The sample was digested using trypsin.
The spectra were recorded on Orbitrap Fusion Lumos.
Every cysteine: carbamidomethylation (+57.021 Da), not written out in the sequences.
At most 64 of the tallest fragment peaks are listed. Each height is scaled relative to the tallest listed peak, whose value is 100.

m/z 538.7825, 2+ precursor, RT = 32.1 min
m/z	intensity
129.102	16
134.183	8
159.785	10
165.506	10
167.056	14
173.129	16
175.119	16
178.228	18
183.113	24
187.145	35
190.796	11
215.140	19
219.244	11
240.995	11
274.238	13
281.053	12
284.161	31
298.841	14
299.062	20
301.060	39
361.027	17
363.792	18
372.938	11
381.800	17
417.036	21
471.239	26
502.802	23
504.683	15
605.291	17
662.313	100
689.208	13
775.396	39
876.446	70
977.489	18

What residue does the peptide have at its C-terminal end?
Arginine, i.e. R.

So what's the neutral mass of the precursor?
The expression (m/z − 1.00728) × 2 evaluates to 1075.550 Da.

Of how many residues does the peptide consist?
10 residues long.

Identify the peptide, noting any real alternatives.
1) VTTLGETAER (confidence 0.99)

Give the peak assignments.
173.129 a2; 175.119 y1; 183.113 b2-H2O; 187.145 int. TL-CO; 215.140 int. TL; 284.161 b3-H2O; 605.291 y5; 662.313 y6; 775.396 y7; 876.446 y8; 977.489 y9

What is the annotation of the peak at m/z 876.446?
m/z 876.446 represents y8, namely the last 8 residues (TLGETAER), charge 1+.

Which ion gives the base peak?
The peak at m/z 662.313 belongs to y6, i.e. the last 6 residues (GETAER), charge 1+.

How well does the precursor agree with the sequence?
The theoretical value, m/z 538.7828, yields a relative error of -0.5 ppm.